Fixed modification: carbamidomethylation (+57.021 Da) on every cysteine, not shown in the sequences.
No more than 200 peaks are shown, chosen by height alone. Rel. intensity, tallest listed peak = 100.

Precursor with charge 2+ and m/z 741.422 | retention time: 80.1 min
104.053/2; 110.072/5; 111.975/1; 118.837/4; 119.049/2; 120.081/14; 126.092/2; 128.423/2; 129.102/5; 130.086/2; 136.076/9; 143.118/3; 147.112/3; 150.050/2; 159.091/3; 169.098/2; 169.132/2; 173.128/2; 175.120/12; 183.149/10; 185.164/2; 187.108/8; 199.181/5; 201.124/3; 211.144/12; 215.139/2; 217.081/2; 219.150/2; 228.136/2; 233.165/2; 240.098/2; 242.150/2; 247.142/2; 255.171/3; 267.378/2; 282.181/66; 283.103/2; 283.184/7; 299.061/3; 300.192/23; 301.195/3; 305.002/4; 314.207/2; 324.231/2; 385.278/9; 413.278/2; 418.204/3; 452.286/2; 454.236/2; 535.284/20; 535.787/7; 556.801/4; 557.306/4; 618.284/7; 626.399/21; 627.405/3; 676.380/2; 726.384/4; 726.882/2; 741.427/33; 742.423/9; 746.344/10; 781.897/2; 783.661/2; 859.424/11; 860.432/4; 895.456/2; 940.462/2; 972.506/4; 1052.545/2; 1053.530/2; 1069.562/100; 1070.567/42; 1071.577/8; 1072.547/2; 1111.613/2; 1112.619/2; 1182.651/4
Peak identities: {"175.12": "y1", "418.20": "y3", "618.28": "y5", "746.34": "y6", "859.42": "y7", "972.51": "y8", "1069.56": "y9", "535.28": "y9^2", "1182.65": "y10", "187.11": "b2", "300.19": "b3", "413.28": "b4", "1052.55": "y9-17", "169.10": "b2-18", "282.18": "b3-18", "385.28": "a4", "173.13": "int. SL-28", "183.15": "int. IP-28", "201.12": "int. SL", "211.14": "int. IP", "242.15": "int. IQ", "314.21": "int. SLI", "452.29": "int. PLIQ", "283.18": "b3-18 M+1", "301.20": "b3 M+1", "535.79": "y9^2 M+1", "860.43": "y7 M+1", "1070.57": "y9 M+1", "1071.58": "y9 M+2"}
Match: VSLIPLIQAEQDR
P(correct): 0.99
PTMs: none
Share of listed intensity explained: 66%
Cleavages seen: 9 of 12
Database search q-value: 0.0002
Order not shown by the fragments: V1-S2, A9-E10, Q11-D12

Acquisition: Digestion was done with trypsin. Measured on Q Exactive HF-X (HCD).